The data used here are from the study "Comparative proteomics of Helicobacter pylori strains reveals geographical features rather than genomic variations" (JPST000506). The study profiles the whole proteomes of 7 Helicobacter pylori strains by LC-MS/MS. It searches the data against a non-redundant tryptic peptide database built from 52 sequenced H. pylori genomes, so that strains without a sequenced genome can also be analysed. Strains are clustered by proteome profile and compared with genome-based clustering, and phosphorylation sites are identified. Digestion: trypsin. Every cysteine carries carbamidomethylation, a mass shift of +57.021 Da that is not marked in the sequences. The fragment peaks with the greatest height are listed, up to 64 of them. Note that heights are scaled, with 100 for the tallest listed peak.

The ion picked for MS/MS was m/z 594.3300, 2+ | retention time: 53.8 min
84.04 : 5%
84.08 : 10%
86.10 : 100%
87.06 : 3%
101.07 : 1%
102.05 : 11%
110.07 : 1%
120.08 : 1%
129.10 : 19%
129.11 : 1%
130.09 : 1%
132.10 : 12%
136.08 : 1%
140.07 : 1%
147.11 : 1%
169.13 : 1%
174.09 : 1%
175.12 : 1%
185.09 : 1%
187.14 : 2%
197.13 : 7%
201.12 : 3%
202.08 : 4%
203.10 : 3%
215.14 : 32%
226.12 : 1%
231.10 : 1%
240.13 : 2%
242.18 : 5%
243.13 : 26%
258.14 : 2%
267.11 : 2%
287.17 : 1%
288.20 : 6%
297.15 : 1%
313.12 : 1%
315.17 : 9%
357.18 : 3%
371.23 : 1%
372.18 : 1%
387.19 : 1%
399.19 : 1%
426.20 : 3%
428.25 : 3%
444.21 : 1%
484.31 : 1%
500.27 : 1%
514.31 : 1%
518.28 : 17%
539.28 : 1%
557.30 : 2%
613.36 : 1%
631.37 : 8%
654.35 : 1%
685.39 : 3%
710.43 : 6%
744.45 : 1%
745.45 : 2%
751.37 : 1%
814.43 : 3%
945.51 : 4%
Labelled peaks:
  84.04 E-H2O immonium
  84.08 K-NH3 immonium
  86.10 L/I immonium
  87.06 N immonium
  102.05 E immonium
  132.10 y1
  174.09 internal NS-CO
  201.12 internal SL
  202.08 internal NS
  215.14 a2
  240.13 internal KE-H2O
  242.18 internal IK
  243.13 b2
  258.14 internal KE
  297.15 internal NSL-H2O
  315.17 internal NSL
  357.18 b3
  371.23 internal IKE
  372.18 y3-H2O
  387.19 internal KEE
  426.20 b4-H2O
  428.25 internal NSLI
  444.21 b4
  484.31 internal LIKE
  500.27 y4-H2O
  518.28 y4
  539.28 b5-H2O
  557.30 b5
  631.37 y5
  744.45 y6
Putative peptide: LENSLIKEEL
Estimated confidence: firm, 99%
Formula: C52H90N12O19 | Matched intensity: 77% | Bond coverage: 6 of 9 | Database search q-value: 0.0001 | Organism: Helicobacter pylori | Residues the ladder does not order: L1-E2, K7-E9